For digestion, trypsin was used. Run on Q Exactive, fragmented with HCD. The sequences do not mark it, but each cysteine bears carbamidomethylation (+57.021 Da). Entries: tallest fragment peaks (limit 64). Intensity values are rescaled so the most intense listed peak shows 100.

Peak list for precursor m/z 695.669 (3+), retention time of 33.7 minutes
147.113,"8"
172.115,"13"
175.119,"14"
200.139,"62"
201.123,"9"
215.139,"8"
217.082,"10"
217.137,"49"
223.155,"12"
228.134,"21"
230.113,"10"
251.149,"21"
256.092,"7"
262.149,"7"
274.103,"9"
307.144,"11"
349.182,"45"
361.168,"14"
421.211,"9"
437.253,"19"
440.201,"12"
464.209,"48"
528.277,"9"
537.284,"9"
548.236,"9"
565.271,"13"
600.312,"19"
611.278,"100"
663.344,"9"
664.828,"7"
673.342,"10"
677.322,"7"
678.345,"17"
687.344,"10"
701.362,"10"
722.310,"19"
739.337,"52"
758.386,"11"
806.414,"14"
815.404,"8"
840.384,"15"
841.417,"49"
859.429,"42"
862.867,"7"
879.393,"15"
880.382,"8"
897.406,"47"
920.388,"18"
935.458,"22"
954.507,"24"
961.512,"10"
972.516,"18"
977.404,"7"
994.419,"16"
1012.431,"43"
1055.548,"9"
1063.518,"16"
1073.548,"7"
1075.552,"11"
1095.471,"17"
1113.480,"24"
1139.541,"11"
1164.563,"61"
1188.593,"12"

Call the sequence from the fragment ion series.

For the precursor at m/z 695.669 in charge state 3+, the neutral mass is 2083.985 Da.

y series | from C-terminus | start H2O + H+ (19.018):
y1 175.119: +156.101 = R
y2 262.149: +87.030 = S
y3 349.182: +87.033 = S
y4 464.209: +115.027 = D
y5 611.278: +147.069 = F
y6 739.337: +128.059 = Q
y7 840.384: +101.047 = T
y8 897.406: +57.022 = G
y9 1012.431: +115.025 = D
y10 1113.480: +101.049 = T
Delta (MH+ - last y): 971.51 = a gap, left open

Reading the b ions from the N-terminus, with a proton (1.007) as the start:
b2 201.123: +200.116 = maybe L/I + S, or T + V; order not shown
b4 437.253: +236.130 = maybe H + V; order not shown
b5 600.312: +163.059 = Y
b6 701.362: +101.050 = T
b7 758.386: +57.024 = G
b8 859.429: +101.043 = T
b9 972.516: +113.087 = L/I
b11 1188.593: +216.077 = maybe D + T, or E + S; order not shown

Partial sequence: [gap 200.116][gap 236.130]YTGTLTDGTQFDSSR. L = Leu or Ile.

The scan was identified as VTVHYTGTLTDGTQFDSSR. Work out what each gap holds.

- VT: calculated 200.116, observed 200.116
- VH: calculated 236.127, observed 236.130
Calculated mass 2083.981 Da; observed 2083.985 Da.

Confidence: 99%
Marked peaks:
y5: 611.278
y6: 739.337
b8-H2O: 841.417
y4: 464.209
y8: 897.406
y3: 349.182
y9: 1012.431
b8: 859.429
y10: 1113.480
b9-H2O: 954.507
y6-NH3: 722.310
b4: 437.253
b5: 600.312
b9: 972.516
y10-H2O: 1095.471
y9-H2O: 994.419
y7: 840.384
y8-H2O: 879.393
y1: 175.119
y6-H2O++: 361.168
b11: 1188.593
y8-H2O++: 440.201
b7: 758.386
b6: 701.362
TQ internal: 230.113
TD internal: 217.082
b10++: 537.284
b2: 201.123
b8-H2O++: 421.211
b10-H2O: 1055.548
y10-H2O++: 548.236
b10-H2O++: 528.277
TDG internal: 274.103
y8-NH3: 880.382
TL internal: 215.139
b13-H2O++: 664.828
y2: 262.149
TDG-H2O internal: 256.092